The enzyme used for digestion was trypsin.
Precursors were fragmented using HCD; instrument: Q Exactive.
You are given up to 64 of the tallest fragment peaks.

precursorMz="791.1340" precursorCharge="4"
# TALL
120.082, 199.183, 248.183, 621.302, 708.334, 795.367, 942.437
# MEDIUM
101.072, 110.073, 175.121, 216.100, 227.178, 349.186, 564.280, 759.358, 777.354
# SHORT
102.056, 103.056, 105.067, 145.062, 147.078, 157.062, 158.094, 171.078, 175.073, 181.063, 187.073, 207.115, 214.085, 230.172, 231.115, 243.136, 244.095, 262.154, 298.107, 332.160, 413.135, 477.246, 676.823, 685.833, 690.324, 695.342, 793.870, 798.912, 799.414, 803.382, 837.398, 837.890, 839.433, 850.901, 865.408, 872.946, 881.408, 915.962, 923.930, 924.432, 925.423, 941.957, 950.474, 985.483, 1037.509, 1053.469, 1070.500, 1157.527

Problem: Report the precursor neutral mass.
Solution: Neutral mass: 3160.507 Da; formula: (m/z − 1.00728) × 4.

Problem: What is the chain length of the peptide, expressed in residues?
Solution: The peptide has 28 residues.

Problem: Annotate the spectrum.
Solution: [(101.072, "imm(Q)"), (102.056, "imm(E)"), (110.073, "imm(H)"), (120.082, "imm(F)"), (145.062, "internal SG"), (147.078, "internal SS-CO"), (157.062, "internal SS-H2O"), (158.094, "y1-NH3"), (175.073, "internal SS"), (175.121, "y1"), (187.073, "internal EG"), (216.100, "internal SQ"), (230.172, "cleaved tag"), (243.136, "internal LE"), (262.154, "y2"), (332.160, "y3-NH3"), (349.186, "y3"), (477.246, "y4"), (564.280, "y5"), (621.302, "y6"), (690.324, "y7-H2O"), (708.334, "y7"), (759.358, "y22 3+"), (777.354, "y8-H2O"), (795.367, "y8"), (798.912, "b13 2+"), (799.414, "b13 2+ iso1"), (915.962, "b15 2+"), (924.432, "y9-H2O"), (942.437, "y9"), (950.474, "b16-H2O 2+"), (1037.509, "b18-H2O 2+"), (1053.469, "y10-NH3"), (1070.500, "y10"), (1157.527, "y11")]

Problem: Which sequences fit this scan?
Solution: [TMT6plex]-LLEGEDAHLSSSQFSSSSQFSSGSQSSR
Probability: 0.99

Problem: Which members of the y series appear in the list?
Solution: y1, y2, y3, y4, y5, y6, y7, y8, y9, y10, y11 and y22.